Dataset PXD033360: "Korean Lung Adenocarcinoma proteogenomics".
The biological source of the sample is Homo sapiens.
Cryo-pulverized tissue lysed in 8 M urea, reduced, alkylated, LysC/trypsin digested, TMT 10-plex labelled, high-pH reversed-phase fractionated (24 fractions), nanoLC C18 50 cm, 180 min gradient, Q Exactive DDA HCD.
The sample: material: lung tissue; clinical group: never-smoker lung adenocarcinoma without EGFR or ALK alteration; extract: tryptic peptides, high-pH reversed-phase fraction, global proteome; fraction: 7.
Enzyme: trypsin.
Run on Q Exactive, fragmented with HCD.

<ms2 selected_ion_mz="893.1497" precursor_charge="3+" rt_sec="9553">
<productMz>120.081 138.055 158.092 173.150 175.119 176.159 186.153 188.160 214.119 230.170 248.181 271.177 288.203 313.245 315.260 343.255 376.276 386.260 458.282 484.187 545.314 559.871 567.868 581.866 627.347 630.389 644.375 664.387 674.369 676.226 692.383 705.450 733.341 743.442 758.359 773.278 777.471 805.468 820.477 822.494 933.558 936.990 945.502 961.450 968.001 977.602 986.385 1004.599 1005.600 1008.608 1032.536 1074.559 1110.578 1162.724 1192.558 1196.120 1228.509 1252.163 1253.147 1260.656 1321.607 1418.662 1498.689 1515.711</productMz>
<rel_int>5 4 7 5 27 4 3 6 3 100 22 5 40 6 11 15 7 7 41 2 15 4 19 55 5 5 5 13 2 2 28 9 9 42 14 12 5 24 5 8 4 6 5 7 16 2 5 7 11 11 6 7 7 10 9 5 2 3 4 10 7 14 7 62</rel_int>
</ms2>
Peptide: (+229.16)-LDSFIK(+229.16)PPEC(+57.02)SSDVNLELR - near certain
Matched intensity: 77%
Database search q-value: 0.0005
Protein match: Guided entry of tail-anchored proteins factor CAMLG (CAMLG, P49069)
Residues: 114-132
Neutral mass: 2676.427 Da
Interpreted peaks: 175.119 y1 | 288.203 y2 | 644.375 y5 | 743.442 y6 | 945.502 y8 | 1032.536 y9 | 1192.558 y10 | 1321.607 y11 | 1418.662 y12 | 1515.711 y13 | 758.359 y13++ | 936.990 y14++ | 1110.578 y17++ | 343.255 b1 | 458.282 b2 | 545.314 b3 | 692.383 b4 | 805.468 b5 | 1162.724 b6 | 581.866 b6++ | 630.389 b7++ | 968.001 b13++ | 1074.559 b15++ | 1252.163 b18++ | 158.092 y1-NH3 | 271.177 y2-NH3 | 627.347 y5-NH3 | 1498.689 y13-NH3 | 674.369 b4-H2O | 315.260 a1 | 664.387 a4 | 777.471 a5 | 214.119 int. VN | 484.187 int. PPEC(+57.02) | 676.226 int. PEC(+57.02)SSD | 705.450 int. SFIK(+229.16) | 120.081 Imm-F | 230.170 tag ion